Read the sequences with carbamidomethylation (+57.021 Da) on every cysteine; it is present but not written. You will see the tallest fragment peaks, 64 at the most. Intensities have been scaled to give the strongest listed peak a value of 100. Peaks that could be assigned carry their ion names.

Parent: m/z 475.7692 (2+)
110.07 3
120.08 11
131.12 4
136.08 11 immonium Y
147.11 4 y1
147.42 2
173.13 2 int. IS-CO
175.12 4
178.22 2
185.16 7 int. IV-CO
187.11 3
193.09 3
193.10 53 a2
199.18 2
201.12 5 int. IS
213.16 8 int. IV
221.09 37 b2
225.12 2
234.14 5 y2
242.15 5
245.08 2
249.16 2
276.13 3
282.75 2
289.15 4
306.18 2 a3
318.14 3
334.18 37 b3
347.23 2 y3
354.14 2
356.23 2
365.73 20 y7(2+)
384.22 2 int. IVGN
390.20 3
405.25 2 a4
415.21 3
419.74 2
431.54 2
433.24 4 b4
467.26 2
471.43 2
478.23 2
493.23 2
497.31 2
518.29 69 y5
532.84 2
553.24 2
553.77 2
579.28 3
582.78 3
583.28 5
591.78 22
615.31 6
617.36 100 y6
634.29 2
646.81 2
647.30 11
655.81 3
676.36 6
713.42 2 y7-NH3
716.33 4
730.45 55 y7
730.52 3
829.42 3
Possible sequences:
1) GYIVGNISK | 0.99
Modified residues: none; Calculated monoisotopic mass: 949.5233 Da; Order not fixed by the main ion series: G1-Y2, G5-N6

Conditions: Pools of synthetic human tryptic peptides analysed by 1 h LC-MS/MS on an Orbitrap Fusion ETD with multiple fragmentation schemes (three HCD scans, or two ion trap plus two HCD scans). Sample conditions: run type: standard. Fragmentation by HCD. Source: synthetic peptides.